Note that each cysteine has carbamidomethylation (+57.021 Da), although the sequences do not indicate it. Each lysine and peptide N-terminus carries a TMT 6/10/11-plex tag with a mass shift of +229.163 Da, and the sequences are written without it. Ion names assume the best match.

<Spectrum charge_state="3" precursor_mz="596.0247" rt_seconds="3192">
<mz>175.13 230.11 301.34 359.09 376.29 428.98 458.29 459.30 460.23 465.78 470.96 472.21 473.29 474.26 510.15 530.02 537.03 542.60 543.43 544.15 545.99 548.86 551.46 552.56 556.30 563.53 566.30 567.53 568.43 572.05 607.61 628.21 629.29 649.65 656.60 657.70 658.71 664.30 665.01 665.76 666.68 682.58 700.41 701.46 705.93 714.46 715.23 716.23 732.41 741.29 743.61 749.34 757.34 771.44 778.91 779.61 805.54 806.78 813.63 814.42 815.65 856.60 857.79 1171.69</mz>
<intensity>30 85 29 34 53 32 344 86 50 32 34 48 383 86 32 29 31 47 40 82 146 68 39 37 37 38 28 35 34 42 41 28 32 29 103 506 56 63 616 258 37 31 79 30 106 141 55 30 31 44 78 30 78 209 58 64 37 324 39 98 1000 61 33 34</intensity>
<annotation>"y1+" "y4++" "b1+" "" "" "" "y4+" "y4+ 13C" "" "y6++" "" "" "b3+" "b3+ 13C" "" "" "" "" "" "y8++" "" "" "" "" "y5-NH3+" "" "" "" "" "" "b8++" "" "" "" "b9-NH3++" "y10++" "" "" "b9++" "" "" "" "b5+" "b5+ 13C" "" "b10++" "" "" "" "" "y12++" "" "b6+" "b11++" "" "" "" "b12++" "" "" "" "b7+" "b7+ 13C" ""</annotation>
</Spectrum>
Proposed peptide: AGDLNGVKDVLAR - confident
Monoisotopic mass: 1785.0514 Da
Precursor mass error: +0.5 ppm
Intensity explained: 53%
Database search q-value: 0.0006
Species: Pelagomonas calceolata

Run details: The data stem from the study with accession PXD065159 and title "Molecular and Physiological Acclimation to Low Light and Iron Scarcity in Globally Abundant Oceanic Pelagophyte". The biological material was derived from Pelagomonas calceolata. Conditions of this sample: strain: CCMP1756; material: cells; medium: Aquil synthetic seawater; mixed conditions: iron replete, deplete and resupply at high and low light, day and night, plus pooled reference; fraction: 4. Enzymatic digestion was performed using trypsin. Instrument: LTQ Orbitrap Velos, CID. Fragment tolerance: 0.5 m/z.